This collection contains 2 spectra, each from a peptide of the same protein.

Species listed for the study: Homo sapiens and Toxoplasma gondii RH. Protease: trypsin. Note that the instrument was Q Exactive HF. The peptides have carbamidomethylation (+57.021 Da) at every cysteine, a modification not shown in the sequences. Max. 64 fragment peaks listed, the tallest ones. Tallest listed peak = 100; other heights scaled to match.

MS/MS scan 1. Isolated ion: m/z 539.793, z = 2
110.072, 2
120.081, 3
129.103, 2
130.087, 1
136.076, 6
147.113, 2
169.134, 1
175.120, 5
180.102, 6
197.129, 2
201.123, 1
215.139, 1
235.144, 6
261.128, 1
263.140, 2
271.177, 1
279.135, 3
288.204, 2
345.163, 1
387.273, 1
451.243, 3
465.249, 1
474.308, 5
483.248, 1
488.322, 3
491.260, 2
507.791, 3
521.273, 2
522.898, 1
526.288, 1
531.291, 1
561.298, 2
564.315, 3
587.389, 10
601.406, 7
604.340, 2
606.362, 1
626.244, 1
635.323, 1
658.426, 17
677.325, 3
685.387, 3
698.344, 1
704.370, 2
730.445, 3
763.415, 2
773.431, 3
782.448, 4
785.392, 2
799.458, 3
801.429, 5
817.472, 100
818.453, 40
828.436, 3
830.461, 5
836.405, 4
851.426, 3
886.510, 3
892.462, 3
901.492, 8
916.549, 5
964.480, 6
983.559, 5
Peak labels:
- 175.120: y1 +R
- 288.204: y2 +L
- 387.273: y3 +V
- 474.308: y4 +S
- 587.389: y5 +L
- 658.426: y6 +A
- 818.453: y7 +C
- 483.248: y8²⁺ +M[+15.9949]
- 261.128: b2 +LM[+15.9949]
- 271.177: y2-NH3
- 801.429: y7-NH3
- 901.492: y8-CH4SO
- 197.129: b2-CH4SO
- 507.791: precursor-CH4SO²⁺
- 345.163: int(CAL)
Suggested sequence: LM[+15.9949]CALSVLR (prob. 0.99)

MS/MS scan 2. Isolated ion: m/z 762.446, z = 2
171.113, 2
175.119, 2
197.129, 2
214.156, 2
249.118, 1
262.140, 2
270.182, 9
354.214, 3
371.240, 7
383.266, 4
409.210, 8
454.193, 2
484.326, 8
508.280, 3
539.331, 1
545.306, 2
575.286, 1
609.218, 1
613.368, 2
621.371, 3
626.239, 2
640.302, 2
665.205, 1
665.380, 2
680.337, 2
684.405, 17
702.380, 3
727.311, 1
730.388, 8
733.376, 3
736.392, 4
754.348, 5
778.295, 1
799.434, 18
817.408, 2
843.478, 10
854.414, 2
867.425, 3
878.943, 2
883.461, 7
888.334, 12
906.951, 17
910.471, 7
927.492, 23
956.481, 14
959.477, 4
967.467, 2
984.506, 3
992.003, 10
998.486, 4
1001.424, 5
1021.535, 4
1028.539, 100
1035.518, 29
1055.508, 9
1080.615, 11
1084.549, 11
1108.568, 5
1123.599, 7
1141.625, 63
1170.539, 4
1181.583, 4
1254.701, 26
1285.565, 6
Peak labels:
- 175.119: y1 +R
- 371.240: y3 +PV
- 484.326: y4 +L
- 613.368: y5 +E
- 684.405: y6 +A
- 799.434: y7 +D
- 927.492: y8 +Q
- 1028.539: y9 +T
- 1141.625: y10 +L
- 1254.701: y11 +L
- 171.113: b2 +GI
- 270.182: b3 +V
- 383.266: b4 +L
- 354.214: y3-NH3
- 910.471: y8-NH3
- 197.129: int(PV)
Suggested sequence: GIVLLTQDAELPVR (prob. 0.99)

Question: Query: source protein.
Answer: Importin-beta N-terminal domain-containing protein (BN1205_063990, V4ZJA7, Toxoplasma gondii).

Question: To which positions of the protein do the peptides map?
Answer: LMCALSVLR (165-173), GIVLLTQDAELPVR (553-566).

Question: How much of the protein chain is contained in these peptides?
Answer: The protein has 1095 residues and they cover 23 of them (2%).